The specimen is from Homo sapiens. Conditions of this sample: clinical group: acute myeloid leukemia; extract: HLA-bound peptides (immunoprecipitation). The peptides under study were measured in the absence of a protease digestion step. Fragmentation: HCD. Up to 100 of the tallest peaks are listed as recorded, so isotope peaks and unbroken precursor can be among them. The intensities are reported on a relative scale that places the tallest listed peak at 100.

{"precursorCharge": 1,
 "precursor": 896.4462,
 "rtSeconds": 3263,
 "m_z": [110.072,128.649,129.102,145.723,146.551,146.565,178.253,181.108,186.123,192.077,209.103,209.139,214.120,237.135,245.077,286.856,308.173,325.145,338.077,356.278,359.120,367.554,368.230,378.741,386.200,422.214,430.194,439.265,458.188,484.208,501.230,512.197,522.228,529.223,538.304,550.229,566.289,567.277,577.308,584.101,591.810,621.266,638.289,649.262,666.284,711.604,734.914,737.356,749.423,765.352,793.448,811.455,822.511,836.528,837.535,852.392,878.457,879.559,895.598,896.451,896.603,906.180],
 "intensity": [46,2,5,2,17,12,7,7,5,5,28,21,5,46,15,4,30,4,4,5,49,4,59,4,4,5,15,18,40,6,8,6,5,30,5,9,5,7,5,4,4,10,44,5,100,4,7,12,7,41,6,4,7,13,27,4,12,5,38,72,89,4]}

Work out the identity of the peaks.
368.230 (y3 +HVL), 439.265 (y4 +A), 245.077 (b2 +DE), 359.120 (b3 +N), 458.188 (b4 +V), 529.223 (b5 +A), 666.284 (b6 +H), 765.352 (b7 +V), 512.197 (b5-NH3), 649.262 (b6-NH3), 430.194 (a4), 501.230 (a5), 638.289 (a6), 737.356 (a7), 896.451 (parent), 181.108 (internal-AH-CO), 186.123 (internal-NV-CO), 209.103 (internal-AH), 209.139 (internal-HV-CO), 214.120 (internal-NV), 237.135 (internal-HV), 308.173 (internal-VAH), 422.214 (internal-NVAH), 110.072 (immonium H)

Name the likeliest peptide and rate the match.
DENVAHVL
Assignment confidence: 0.99
Other contenders: none found

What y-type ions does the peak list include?
y3 and y4.

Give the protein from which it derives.
Integrin alpha-4 (ITGA4, P13612), residues 956 to 963.